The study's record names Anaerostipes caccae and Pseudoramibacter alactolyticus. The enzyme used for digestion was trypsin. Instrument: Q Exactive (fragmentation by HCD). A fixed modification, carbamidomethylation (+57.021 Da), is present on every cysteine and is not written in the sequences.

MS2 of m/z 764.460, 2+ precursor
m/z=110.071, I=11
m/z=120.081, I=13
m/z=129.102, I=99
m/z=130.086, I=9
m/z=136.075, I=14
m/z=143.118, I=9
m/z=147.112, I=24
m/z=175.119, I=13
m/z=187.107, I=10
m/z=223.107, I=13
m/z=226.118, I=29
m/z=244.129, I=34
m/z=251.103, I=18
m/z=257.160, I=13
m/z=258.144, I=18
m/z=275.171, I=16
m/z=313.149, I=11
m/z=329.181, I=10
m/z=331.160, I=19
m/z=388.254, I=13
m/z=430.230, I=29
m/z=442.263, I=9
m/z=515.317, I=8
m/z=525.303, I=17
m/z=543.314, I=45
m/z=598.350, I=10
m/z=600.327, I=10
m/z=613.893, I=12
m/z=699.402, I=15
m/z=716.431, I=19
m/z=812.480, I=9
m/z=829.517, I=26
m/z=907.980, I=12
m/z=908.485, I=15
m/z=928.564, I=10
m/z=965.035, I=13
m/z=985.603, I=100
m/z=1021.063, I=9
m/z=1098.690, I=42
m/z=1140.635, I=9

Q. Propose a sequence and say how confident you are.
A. VSDKIGVITNLLQK
Estimated confidence: firm
Close rivals: none in contention

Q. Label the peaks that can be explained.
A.
985.603: y(9)
129.102: y(1)-H2O
543.314: b(5)
1098.690: y(10)
244.129: DK internal
430.230: b(4)
829.517: y(7)
147.112: y(1)
331.160: SDK internal
716.431: y(6)
258.144: y(2)-NH3
525.303: b(5)-H2O
275.171: y(2)
699.402: b(7)
388.254: y(3)
257.160: y(2)-H2O
613.893: y(11)^2
313.149: SDK-H2O internal
187.107: b(2)
600.327: b(6)
598.350: y(5)-NH3
329.181: ITN internal
928.564: y(8)
442.263: ITNL internal
812.480: b(8)
130.086: y(1)-NH3
515.317: a(5)